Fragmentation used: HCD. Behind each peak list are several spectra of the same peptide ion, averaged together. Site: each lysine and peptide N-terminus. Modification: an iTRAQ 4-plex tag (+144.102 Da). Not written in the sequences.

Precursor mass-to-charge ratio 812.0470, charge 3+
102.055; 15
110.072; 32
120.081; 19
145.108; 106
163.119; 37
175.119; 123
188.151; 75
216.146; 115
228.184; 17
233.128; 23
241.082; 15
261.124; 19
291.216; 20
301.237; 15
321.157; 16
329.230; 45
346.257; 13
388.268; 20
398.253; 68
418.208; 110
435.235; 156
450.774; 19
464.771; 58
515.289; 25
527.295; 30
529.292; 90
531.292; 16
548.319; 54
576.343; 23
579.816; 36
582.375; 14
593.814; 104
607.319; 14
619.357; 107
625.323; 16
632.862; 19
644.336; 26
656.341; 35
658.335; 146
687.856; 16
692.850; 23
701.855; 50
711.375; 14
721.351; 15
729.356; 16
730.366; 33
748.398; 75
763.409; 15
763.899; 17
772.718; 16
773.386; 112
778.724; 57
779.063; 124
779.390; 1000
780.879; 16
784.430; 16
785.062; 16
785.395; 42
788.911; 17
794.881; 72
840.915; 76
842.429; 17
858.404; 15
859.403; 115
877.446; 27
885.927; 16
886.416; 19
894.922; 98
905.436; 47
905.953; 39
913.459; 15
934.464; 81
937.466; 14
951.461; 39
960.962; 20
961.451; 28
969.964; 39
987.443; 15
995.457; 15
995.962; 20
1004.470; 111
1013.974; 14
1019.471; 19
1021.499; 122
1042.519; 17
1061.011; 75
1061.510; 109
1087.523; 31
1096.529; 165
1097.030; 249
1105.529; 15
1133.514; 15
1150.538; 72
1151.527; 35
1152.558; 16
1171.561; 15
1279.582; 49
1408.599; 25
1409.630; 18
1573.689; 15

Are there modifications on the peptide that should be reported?
Yes. Mods: phosphorylation on S3.

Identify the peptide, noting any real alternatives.
ALS(+79.97)EEKEEESGEEALPYR (99%)

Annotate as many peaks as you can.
{"779.390": "p-H3PO4+++", "435.235": "y3+", "658.335": "b9-H3PO4++", "175.119": "y1+", "1021.499": "y9+", "216.146": "b1+", "1004.470": "y9-NH3+", "418.208": "y3-NH3+", "1061.510": "y17-H3PO4++ 13C", "619.357": "y5+", "145.108": "cleaved tag", "593.814": "b8-H3PO4++", "894.922": "b14-H3PO4++", "529.292": "b7-H3PO4++", "934.464": "y8+", "840.915": "y13++", "1061.011": "y17-H3PO4++", "188.151": "a1+", "748.398": "y6+", "1150.538": "y10+", "794.881": "b12-H3PO4++", "398.253": "b3-H3PO4+", "464.771": "b6-H3PO4++", "548.319": "y4+", "701.855": "b10-H3PO4++", "1279.582": "y11+", "905.436": "y14++", "329.230": "b2+", "905.953": "y14++ 13C", "951.461": "b15-H3PO4++", "969.964": "y15++", "656.341": "b5-H3PO4+", "1151.527": "y10+ 13C", "527.295": "b4-H3PO4+", "961.451": "y15-NH3++", "877.446": "y7+", "233.128": "internal PY-CO", "261.124": "internal PY", "321.157": "y2-NH3+", "531.292": "y4-NH3+", "301.237": "a2+", "102.055": "immonium E", "1133.514": "y10-NH3+"}

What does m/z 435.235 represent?
The ion observed at m/z 435.235 is y3+. It represents the last 3 residues (PYR), charge 1+.

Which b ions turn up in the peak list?
b1 and b2.

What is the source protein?
SAM domain-containing protein SAMSN-1 (Samsn1, P57725), residues 88 to 105.

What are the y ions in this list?
y1, y3, y4, y5, y6, y7, y8, y9, y10, y11, y13, y14 and y15.